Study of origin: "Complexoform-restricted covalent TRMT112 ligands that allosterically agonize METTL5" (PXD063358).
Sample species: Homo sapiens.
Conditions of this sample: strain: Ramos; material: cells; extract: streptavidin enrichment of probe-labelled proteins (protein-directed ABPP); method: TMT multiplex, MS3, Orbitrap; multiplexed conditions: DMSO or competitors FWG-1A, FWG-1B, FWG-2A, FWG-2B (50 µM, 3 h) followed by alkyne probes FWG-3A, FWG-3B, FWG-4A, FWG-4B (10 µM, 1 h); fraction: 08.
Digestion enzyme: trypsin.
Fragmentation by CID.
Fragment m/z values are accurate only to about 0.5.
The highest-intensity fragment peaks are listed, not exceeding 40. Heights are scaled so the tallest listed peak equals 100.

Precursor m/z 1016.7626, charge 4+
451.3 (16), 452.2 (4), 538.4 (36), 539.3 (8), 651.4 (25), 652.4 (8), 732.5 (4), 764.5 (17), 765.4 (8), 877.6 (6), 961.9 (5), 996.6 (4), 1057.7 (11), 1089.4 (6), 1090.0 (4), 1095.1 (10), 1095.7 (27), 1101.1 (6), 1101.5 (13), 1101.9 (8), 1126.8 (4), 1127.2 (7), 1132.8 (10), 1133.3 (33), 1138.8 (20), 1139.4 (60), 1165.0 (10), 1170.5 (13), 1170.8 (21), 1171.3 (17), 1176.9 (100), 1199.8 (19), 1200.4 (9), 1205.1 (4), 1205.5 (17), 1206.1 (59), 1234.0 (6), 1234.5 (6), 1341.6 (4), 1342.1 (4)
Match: (tmtpro)-KEAESC(cam)DC(cam)LQGFQLTHSLGGGTGSGM(ox)GTLLISK(tmtpro)
Match confidence: 0.60
Other possibilities: K(tmtpro)EAESC(cam)DC(cam)LQGFQLTHSLGGGTGSGM(ox)GTLLISK(tmtpro) (0.30)
The peaks do not settle the modification site.
Peak assignments, assuming the first:
451.3 16 y1
452.2 4 y1 isotope
538.4 36 y2
539.3 8 y2 isotope
651.4 25 y3
652.4 8 y3 isotope
732.5 4 unassigned
764.5 17 y4
765.4 8 y4 isotope
877.6 6 y5
961.9 5 unassigned
996.6 4 unassigned
1057.7 11 unassigned
1089.4 6 unassigned
1090.0 4 unassigned
1095.1 10 unassigned
1095.7 27 unassigned
1101.1 6 b29+++
1101.5 13 unassigned
1101.9 8 y29+++
1126.8 4 unassigned
1127.2 7 unassigned
1132.8 10 unassigned
1133.3 33 unassigned
1138.8 20 b30+++ or y30-H2O+++
1139.4 60 b17-H2O++
1165.0 10 unassigned
1170.5 13 unassigned
1170.8 21 unassigned
1171.3 17 unassigned
1176.9 100 unassigned
1199.8 19 unassigned
1200.4 9 unassigned
1205.1 4 b18++
1205.5 17 unassigned
1206.1 59 unassigned
1234.0 6 b19++
1234.5 6 unassigned
1341.6 4 b22++
1342.1 4 unassigned